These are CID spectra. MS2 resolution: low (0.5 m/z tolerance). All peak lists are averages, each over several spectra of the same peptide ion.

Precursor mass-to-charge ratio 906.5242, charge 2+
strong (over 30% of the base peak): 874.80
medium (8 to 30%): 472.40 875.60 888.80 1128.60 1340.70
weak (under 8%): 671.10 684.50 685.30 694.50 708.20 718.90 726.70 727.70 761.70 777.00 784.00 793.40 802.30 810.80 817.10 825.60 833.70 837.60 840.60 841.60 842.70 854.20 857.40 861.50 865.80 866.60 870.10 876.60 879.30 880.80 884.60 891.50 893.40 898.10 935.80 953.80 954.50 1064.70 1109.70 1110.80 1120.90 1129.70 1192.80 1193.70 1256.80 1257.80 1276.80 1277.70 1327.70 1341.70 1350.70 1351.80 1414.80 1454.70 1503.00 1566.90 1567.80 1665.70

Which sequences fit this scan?
- AGVGISAM[Oxidation]GVLRPDLIVK (firm)

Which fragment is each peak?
{"472.40": "y4", "684.50": "y6", "840.60": "y7", "953.80": "y8", "1109.70": "y10", "1256.80": "y11", "1414.80": "y13", "842.70": "y16²⁺", "1128.60": "b12", "1340.70": "b14", "954.50": "b11-H2O", "1129.70": "b12 M+1", "1257.80": "y11 M+1", "1341.70": "b14 M+1"}

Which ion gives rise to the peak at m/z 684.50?
Peak at m/z 684.50, assigned y6: the last 6 residues (PDLIVK), charge 1+.